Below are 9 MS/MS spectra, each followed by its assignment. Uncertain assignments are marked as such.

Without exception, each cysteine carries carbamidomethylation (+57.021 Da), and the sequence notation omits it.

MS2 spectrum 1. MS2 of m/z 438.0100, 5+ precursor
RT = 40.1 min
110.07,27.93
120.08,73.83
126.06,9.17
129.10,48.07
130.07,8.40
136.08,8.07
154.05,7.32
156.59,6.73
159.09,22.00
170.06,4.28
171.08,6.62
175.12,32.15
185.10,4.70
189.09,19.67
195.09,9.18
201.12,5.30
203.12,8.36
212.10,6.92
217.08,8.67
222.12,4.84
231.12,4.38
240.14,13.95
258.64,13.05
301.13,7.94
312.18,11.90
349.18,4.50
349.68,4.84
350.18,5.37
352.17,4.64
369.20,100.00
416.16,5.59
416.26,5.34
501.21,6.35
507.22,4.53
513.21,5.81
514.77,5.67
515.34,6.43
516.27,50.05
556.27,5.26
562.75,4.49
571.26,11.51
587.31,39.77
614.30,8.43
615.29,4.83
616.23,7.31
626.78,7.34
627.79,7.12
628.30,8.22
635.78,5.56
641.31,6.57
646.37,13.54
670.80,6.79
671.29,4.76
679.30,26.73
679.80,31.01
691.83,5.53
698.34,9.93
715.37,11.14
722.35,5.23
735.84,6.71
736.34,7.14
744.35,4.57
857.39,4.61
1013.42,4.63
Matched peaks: 369.20 -> y3, 120.08 -> F immonium, 516.27 -> y4, 587.31 -> y5, 175.12 -> y1, 110.07 -> H immonium, 159.09 -> W immonium, 189.09 -> a2, 258.64 -> y4 2+, 312.18 -> y2, 715.37 -> y6, 698.34 -> y6-NH3, 195.09 -> int. GH, 217.08 -> b2, 136.08 -> Y immonium, 301.13 -> int. YH, 156.59 -> y2 2+, 501.21 -> int. YHAE, 514.77 -> y9 2+, 416.16 -> int. DYH, 722.35 -> y12 2+, 349.68 -> y6-NH3 2+, 185.10 -> y3 2+, 352.17 -> y3-NH3
Proposed sequence: SEKPN[+0.9840]WDYHAEIQAFGHR
Probability: 60%
Other candidates: SEKPNWDYHAEIQAFGHR isolated at M+1 (35%)
The 1 Da shift has two readings: isotope or deamidation.

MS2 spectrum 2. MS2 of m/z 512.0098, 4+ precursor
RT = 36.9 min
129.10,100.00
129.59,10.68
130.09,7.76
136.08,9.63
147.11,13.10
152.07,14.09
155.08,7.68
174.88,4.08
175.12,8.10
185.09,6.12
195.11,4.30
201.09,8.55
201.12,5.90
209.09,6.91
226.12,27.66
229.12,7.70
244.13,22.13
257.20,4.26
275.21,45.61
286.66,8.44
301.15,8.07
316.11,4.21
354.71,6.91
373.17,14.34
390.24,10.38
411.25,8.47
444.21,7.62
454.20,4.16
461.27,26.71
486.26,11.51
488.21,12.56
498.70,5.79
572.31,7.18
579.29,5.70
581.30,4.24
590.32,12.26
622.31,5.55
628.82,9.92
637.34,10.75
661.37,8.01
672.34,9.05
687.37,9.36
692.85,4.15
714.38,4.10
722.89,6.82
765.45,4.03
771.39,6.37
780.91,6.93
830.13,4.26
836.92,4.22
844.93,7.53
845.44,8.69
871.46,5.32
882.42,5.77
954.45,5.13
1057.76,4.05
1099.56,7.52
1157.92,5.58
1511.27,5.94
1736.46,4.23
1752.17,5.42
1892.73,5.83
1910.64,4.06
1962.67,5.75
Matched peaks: 129.10 -> y1-H2O, 275.21 -> y2, 461.27 -> y4, 373.17 -> int. DKE, 147.11 -> y1, 590.32 -> y5, 486.26 -> b4, 129.59 -> y2-NH3 2+, 390.24 -> y3, 286.66 -> y5-H2O 2+, 301.15 -> b5 2+, 130.09 -> y1-NH3, 229.12 -> b2, 572.31 -> y5-H2O, 771.39 -> y7-H2O, 201.12 -> a2, 882.42 -> b8-H2O, 257.20 -> y2-H2O, 316.11 -> int. EN[+0.9840]A
Proposed sequence: LDKEN[+0.9840]ALDRAEQAEADKK
Probability: 40%
Other candidates: LDKEN[+0.9840]AIDRAEQAEADKK (40%); anything else (20%)
Mass alone cannot separate the I and L versions.

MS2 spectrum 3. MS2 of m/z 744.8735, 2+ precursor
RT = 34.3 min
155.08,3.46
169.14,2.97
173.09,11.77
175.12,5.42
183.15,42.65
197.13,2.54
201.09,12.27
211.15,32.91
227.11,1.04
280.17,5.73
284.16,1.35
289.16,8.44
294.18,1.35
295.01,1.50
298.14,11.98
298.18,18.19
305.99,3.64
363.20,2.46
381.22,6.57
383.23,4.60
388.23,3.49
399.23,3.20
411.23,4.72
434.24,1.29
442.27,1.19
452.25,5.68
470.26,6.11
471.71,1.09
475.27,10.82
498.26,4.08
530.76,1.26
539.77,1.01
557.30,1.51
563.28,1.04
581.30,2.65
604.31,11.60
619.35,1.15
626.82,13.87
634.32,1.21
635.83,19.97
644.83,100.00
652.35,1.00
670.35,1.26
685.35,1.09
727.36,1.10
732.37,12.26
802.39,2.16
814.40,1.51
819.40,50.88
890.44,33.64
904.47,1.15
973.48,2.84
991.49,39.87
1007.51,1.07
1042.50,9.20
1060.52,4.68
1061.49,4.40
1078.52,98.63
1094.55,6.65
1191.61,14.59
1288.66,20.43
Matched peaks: 644.83 -> y12 2+, 1078.52 -> y10, 819.40 -> y7, 183.15 -> int. PL-CO, 991.49 -> y9, 890.44 -> y8, 211.15 -> int. PL, 1288.66 -> y12, 635.83 -> y12-H2O 2+, 298.18 -> int. PLS, 1191.61 -> y11, 201.09 -> b2, 732.37 -> y6, 298.14 -> b3, 173.09 -> a2, 604.31 -> y5, 475.27 -> y4, 289.16 -> y2, 470.26 -> a5, 280.17 -> int. PLS-H2O, 175.12 -> y1, 411.23 -> b4, 1060.52 -> y10-H2O, 383.23 -> a4, 1061.49 -> y10-NH3, 498.26 -> b5, 388.23 -> y3, 399.23 -> int. PLST, 973.48 -> y9-H2O, 581.30 -> b6-H2O, 557.30 -> int. PLSTAS, 670.35 -> b7, 530.76 -> y10-H2O 2+, 227.11 -> int. EP, 539.77 -> y10 2+
Proposed sequence: AEPLSTASQESVNR
Probability: 99%

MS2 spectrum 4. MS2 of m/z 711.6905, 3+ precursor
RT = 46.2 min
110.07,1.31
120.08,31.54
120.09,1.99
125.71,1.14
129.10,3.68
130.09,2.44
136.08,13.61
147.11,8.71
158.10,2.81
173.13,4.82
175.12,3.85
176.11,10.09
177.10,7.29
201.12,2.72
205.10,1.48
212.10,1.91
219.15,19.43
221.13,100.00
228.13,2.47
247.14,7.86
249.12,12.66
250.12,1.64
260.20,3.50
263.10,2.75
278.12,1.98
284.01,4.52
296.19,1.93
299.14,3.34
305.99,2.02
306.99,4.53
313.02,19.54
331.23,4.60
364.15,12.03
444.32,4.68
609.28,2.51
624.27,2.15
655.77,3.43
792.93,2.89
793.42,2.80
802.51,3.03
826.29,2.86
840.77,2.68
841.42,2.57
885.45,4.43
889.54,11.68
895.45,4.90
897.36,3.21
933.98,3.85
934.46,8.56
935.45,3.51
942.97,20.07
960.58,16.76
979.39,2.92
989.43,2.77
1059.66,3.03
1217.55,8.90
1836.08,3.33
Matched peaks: 221.13 -> a2, 120.08 -> F immonium, 942.97 -> y19 2+, 960.58 -> y10, 249.12 -> b2, 364.15 -> b3, 889.54 -> y9, 147.11 -> y1, 934.46 -> y19-NH3 2+, 444.32 -> y4, 331.23 -> y3, 885.45 -> y18 2+, 129.10 -> y1-H2O, 260.20 -> y2, 1059.66 -> y11, 802.51 -> y8, 263.10 -> int. FD, 841.42 -> y17-NH3 2+, 130.09 -> y1-NH3, 110.07 -> H immonium
Proposed sequence: TFDAN[+0.9840]TGNHDVASGSTILALK
Probability: 55%
Other candidates: TFDANTGN[+0.9840]HDVASGSTILALK (45%)
Positional isomers that this scan does not fully resolve.

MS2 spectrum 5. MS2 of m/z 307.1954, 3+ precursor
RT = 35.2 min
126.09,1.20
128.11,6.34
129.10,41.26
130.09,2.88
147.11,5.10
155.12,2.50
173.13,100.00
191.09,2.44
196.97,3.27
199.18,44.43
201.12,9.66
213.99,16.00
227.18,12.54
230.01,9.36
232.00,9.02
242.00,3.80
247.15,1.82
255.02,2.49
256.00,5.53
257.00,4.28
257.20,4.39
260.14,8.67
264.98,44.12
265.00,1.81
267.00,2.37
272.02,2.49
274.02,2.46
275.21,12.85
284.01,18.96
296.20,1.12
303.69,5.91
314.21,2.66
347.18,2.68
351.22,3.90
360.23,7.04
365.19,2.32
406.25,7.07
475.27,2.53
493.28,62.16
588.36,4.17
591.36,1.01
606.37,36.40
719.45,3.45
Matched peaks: 173.13 -> a2, 493.28 -> y4, 199.18 -> int. LL-CO, 129.10 -> y1-H2O, 606.37 -> y5, 275.21 -> y2, 227.18 -> int. LL, 201.12 -> b2, 260.14 -> int. MK, 406.25 -> y3, 360.23 -> y6 2+, 303.69 -> y5 2+, 147.11 -> y1, 257.20 -> y2-H2O, 588.36 -> y5-H2O, 351.22 -> y6-H2O 2+, 719.45 -> y6, 130.09 -> y1-NH3, 347.18 -> int. SMK, 314.21 -> b3, 475.27 -> y4-H2O, 247.15 -> y4 2+, 296.20 -> b3-H2O
Proposed sequence: SLLLSMKK
Probability: 99%

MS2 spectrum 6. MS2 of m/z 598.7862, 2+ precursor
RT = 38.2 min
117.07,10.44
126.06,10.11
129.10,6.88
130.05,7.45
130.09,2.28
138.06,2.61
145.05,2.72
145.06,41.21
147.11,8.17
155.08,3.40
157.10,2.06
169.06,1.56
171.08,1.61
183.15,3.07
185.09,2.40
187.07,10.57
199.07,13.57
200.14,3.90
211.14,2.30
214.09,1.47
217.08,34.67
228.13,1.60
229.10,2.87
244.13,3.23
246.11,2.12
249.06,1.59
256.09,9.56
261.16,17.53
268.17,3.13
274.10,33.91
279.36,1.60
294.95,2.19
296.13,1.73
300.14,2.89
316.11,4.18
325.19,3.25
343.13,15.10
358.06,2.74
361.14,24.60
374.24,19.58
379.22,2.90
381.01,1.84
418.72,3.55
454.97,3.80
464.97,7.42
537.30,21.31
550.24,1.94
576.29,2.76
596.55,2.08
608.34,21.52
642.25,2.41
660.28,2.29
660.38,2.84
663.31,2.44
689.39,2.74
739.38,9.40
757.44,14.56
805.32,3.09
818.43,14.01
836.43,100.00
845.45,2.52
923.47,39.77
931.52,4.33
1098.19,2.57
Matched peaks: 836.43 -> y7, 145.06 -> b2, 923.47 -> y8, 217.08 -> int. ES, 274.10 -> b3, 361.14 -> b4, 608.34 -> y5, 537.30 -> y4, 374.24 -> y3, 261.16 -> y2, 343.13 -> b4-H2O, 199.07 -> int. ES-H2O, 187.07 -> int. GE, 117.07 -> a2, 256.09 -> b3-H2O, 739.38 -> y6, 147.11 -> y1, 129.10 -> y1-H2O, 200.14 -> int. LN-CO, 418.72 -> y7 2+, 244.13 -> y2-NH3, 805.32 -> b8-H2O, 300.14 -> int. PMA, 229.10 -> int. PM, 576.29 -> int. PMAYL, 642.25 -> b7-H2O, 185.09 -> int. SP, 130.09 -> y1-NH3, 246.11 -> a3, 157.10 -> int. SP-CO, 228.13 -> int. LN, 169.06 -> int. GE-H2O
Proposed sequence: SGESPMAYLNK
Probability: 99%

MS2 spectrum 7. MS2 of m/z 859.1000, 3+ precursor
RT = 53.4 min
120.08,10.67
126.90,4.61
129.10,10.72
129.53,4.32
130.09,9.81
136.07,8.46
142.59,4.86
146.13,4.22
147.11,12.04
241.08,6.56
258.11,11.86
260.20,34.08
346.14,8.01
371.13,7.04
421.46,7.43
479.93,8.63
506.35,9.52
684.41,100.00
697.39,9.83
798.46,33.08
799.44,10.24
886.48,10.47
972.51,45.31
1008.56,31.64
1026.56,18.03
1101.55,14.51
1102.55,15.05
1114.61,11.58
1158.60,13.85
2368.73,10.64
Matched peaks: 684.41 -> y6, 972.51 -> y9, 260.20 -> y2, 798.46 -> y7, 1008.56 -> b9-H2O, 1026.56 -> b9, 1102.55 -> y10 M+1, 1101.55 -> y10, 147.11 -> y1, 258.11 -> int. QE, 129.10 -> y1-H2O, 120.08 -> F immonium, 697.39 -> b6, 130.09 -> y1-NH3
Proposed sequence: LVHSLFESIMSTQESSNPNNVLK isolated at M+1
Probability: 85%
Other candidates: anything else (15%)

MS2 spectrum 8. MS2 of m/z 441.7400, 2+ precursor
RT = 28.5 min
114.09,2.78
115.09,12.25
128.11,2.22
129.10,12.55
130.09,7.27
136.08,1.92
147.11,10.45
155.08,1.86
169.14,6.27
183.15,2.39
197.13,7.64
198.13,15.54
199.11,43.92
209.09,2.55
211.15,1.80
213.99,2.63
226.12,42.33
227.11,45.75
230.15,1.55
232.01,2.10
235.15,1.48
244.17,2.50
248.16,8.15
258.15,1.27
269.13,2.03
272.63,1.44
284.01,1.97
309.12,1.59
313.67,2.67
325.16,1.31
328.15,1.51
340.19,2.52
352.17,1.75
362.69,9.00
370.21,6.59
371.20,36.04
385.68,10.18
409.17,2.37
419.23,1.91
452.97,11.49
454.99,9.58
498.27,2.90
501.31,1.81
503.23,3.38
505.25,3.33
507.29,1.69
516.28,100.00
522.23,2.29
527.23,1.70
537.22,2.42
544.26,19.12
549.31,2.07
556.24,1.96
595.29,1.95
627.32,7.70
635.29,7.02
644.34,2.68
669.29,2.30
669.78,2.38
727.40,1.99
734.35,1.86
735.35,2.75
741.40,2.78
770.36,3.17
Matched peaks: 516.28 -> y5, 371.20 -> y7 2+, 129.10 -> y1-H2O, 147.11 -> y1, 362.69 -> y7-NH3 2+, 248.16 -> y2, 627.32 -> y6-NH3, 130.09 -> y1-NH3, 498.27 -> y5-H2O, 114.09 -> a1, 741.40 -> y7, 313.67 -> y6-H2O 2+, 269.13 -> int. PGN, 595.29 -> int. PQPGNT, 419.23 -> y4, 211.15 -> a2, 230.15 -> y2-H2O
Proposed sequence: [+42.0106]-VPQPGNTK
Probability: 99%

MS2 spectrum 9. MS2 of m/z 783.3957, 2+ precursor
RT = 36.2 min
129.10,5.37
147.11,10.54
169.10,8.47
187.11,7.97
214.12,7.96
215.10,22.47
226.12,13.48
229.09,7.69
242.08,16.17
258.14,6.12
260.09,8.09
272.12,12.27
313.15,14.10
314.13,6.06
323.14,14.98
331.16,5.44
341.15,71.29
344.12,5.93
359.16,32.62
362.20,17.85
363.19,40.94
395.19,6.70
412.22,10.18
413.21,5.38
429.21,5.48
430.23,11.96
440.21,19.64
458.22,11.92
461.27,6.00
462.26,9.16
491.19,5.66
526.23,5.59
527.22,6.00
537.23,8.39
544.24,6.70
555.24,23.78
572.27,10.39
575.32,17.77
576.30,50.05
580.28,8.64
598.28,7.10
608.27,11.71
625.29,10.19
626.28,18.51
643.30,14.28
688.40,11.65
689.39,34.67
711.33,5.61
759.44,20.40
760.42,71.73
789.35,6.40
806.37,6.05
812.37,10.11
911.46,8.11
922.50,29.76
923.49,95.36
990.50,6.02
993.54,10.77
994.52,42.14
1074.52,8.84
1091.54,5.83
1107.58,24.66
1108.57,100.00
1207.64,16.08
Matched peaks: 1108.57 -> y10, 923.49 -> y8, 760.42 -> y7, 341.15 -> b4-H2O, 576.30 -> y5, 994.52 -> y9, 363.19 -> y3, 689.39 -> y6, 359.16 -> b4, 555.24 -> b6-NH3, 215.10 -> b2, 440.21 -> b5-H2O, 626.28 -> b7-NH3, 242.08 -> int. DGS-H2O, 1207.64 -> y11, 643.30 -> b7, 272.12 -> b3, 430.23 -> a5, 458.22 -> b5, 147.11 -> y1, 572.27 -> b6, 625.29 -> b7-H2O, 462.26 -> y4, 260.09 -> int. DGS, 187.11 -> a2, 214.12 -> int. VN, 789.35 -> b8-NH3, 258.14 -> y2-H2O, 806.37 -> b8, 990.50 -> b10, 1091.54 -> y10-NH3, 331.16 -> a4, 129.10 -> y1-H2O
Proposed sequence: VDGSVNAYAINVSQ[+0.9840]K
Probability: 70%
Other candidates: VDGSVNAYAIN[+0.9840]VSQK (30%)
Positional isomers that this scan does not fully resolve.

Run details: The sample was taken from Homo sapiens. The proteins underwent trypsin digestion. Fragmentation was done with HCD.